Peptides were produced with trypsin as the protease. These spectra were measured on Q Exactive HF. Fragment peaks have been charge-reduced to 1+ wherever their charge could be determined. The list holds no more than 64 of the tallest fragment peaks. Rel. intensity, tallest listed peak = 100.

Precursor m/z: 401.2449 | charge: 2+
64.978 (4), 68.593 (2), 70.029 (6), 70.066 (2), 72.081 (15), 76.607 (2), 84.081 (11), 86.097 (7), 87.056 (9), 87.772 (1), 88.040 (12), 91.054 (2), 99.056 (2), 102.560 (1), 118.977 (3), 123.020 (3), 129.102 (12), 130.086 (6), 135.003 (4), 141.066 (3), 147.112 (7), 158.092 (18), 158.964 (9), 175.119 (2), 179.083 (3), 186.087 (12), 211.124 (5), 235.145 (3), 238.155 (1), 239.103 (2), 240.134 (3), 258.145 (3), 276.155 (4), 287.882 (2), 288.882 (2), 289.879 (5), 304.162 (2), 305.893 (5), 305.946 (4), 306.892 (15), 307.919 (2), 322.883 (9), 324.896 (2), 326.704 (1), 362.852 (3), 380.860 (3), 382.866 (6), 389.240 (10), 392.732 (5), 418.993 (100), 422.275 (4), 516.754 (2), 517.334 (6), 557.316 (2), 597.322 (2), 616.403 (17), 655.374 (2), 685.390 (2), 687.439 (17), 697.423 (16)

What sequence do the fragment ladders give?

The precursor ion (m/z 401.2449, charge 2+) has a neutral mass of 800.475 Da.

y ladder (C-terminus first), start = water + proton (19.018):
y1 147.112: +128.094 = K
y2 276.155: +129.043 = E
y3 389.240: +113.085 = L/I
y4 517.334: +128.094 = K
y5 616.403: +99.069 = V
y6 687.439: +71.036 = A
Gap between the last y ion and the whole peptide (MH+): 114.04 = N

b ions: N-terminus first, starting mass one proton (1.007):
b2 186.087: +185.080 = maybe A + N, or G + Q; order not shown
b 655.374: +469.287 = a gap (residues unknown)
Final b -> MH+ less water: 128.10 = K

The peptide comes out as NAVKLEK, calculated mass 800.476 Da. The mass differences alone cannot distinguish L from I.

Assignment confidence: 99%
Fragment ions:
- 147.11: y1
- 276.16: y2
- 389.24: y3
- 517.33: y4
- 616.40: y5
- 687.44: y6
- 186.09: b2
- 655.37: b6
- 129.10: y1-18
- 130.09: y1-17
- 258.15: y2-18
- 87.06: a1
- 158.09: a2
- 392.73: precursor-17^2+
- 72.08: Imm-V
- 84.08: Imm-K-17
- 86.10: Imm-L/I